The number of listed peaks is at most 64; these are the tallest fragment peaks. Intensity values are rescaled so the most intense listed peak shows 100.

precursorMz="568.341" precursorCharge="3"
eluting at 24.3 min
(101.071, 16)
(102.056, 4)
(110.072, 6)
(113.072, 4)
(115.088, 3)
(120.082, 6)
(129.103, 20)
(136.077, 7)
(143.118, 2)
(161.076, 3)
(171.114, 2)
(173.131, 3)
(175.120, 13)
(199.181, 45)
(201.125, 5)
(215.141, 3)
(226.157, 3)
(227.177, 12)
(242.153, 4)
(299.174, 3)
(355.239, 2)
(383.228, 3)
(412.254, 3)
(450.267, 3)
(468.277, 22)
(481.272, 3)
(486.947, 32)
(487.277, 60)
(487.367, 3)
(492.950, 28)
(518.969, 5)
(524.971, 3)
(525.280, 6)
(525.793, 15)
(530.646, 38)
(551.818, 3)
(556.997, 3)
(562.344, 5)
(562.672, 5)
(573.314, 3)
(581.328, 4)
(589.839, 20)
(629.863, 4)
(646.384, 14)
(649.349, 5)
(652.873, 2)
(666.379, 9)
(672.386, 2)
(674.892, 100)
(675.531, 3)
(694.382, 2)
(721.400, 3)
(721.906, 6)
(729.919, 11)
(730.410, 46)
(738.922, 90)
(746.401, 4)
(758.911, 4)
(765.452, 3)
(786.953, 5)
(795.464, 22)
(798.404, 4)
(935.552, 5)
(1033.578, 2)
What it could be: {"LLQGLKDLGVTAYRR": "99%"}
Modifications: none | Chemical formula: C76H131N23O21 | Calculated mass: 1701.9890 Da | Intensity explained: 73% | Bonds covered: 10 of 14 | Protein: Transcription-repair-coupling factor (mfd, A0A8S0XAI6) | Residues: 425-439 | Residues the ladder does not order: L8-G9, T11-R14
Fragment annotation:
674.892  y12++
738.922  y13++
730.410  y13-NH3++
199.181  a2
530.646  y14+++
492.950  y13+++
468.277  y8++
795.464  y14++
589.839  y10++
101.071  imm(Q)
525.793  y9++
646.384  y11++
175.120  y1
227.177  b2
729.919  y13-H2O++
666.379  y5
136.077  imm(Y)
562.672  precursor-NH3+++
562.344  precursor-H2O+++
649.349  y5-NH3
201.125  internal-VT
786.953  y14-NH3++
935.552  y8
242.153  internal-LQ
581.328  y10-NH3++
173.131  internal-VT-CO
450.267  y12+++
383.228  y6++
299.174  internal-LQG
765.452  y6
412.254  b4
355.239  b3
171.114  internal-GL
143.118  internal-GL-CO

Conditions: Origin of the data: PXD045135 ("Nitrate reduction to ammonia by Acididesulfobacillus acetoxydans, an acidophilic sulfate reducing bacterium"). The sample is from Acididesulfobacillus acetoxydans. Conditions of this sample: strain: DSM 29876; material: cells; medium: anoxic basal medium with glycerol and yeast extract; time: mid-exponential phase; treatment: sulfate as electron acceptor (20 mM sulfate). Digested with trypsin. The instrument in this experiment was Orbitrap Exploris 480; ions were fragmented by HCD.